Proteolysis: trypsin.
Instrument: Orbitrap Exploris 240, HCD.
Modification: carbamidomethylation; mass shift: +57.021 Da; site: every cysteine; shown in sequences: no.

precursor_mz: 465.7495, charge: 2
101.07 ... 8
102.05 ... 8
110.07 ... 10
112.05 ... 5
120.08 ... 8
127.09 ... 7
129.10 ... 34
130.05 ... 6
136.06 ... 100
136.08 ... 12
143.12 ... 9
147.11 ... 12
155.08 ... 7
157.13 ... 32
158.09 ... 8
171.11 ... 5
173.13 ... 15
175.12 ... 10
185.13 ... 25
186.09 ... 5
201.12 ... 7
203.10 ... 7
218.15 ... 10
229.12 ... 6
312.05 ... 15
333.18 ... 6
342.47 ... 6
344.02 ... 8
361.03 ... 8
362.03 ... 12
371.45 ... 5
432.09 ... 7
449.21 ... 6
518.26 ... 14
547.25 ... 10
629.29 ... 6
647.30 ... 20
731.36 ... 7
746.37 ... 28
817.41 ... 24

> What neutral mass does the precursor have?
929.484 Da, the result of (m/z minus 1.00728) times 2.

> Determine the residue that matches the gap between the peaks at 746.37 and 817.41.
For a gap of 71.04, the match is alanine (A), with residue mass 71.04.

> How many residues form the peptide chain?
9 residues in total.

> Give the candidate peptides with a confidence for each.
IAVEGQDAK
Estimated confidence: very strong

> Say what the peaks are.
immonium Q = 101.07; immonium E = 102.05; y1-H2O+ = 129.10; y1+ = 147.11; a2+ = 157.13; b2+ = 185.13; y2-NH3+ = 201.12; y2+ = 218.15; y3+ = 333.18; y5+ = 518.26; y6-H2O+ = 629.29; y6+ = 647.30; y7+ = 746.37; y8+ = 817.41

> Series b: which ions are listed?
b2.